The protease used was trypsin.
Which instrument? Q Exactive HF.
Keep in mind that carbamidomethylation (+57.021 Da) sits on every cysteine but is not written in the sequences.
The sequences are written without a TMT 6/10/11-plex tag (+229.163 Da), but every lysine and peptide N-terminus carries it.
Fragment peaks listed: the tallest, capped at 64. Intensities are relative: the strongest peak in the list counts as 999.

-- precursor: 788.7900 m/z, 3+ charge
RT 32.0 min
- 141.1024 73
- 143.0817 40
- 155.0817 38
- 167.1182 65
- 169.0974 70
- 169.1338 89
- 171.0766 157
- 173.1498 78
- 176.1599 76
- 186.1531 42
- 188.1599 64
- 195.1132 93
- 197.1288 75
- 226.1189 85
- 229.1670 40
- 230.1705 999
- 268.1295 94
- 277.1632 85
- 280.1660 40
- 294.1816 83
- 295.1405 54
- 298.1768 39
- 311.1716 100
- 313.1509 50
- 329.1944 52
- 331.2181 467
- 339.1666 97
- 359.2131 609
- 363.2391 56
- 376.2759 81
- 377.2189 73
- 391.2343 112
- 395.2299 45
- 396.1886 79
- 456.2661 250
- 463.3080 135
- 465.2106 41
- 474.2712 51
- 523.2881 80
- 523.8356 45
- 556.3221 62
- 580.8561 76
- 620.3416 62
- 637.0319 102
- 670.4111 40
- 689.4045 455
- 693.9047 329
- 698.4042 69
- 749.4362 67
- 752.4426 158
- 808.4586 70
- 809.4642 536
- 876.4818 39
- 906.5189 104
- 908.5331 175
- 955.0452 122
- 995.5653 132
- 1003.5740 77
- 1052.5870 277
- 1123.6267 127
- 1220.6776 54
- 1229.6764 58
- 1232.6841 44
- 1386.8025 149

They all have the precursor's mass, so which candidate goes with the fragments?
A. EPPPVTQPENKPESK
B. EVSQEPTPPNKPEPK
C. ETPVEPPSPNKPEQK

The answer is A. In terms of matched b and y ions, the counts are 14 for A, 3 for B and 3 for C.

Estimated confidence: firm
Assignments:
230.1705 → intact tag
280.1660 → internal-PVT-H2O
294.1816 → internal-PPV
298.1768 → internal-PVT
331.2181 → a(1)
359.2131 → b(1)
376.2759 → y(1)
391.2343 → internal-PPPV
395.2299 → internal-PPVT
456.2661 → b(2)
463.3080 → y(2)
523.2881 → internal-PPVTQ
523.8356 → y(5)^2+
580.8561 → y(6)^2+
620.3416 → internal-PPPVTQ
637.0319 → y(13)^3+
689.4045 → y(4)
693.9047 → y(8)^2+
698.4042 → internal-PENK
749.4362 → b(5)
808.4586 → y(10)^2+
906.5189 → y(12)^2+
955.0452 → y(13)^2+
1003.5740 → y(14)^2+
1386.8025 → y(8)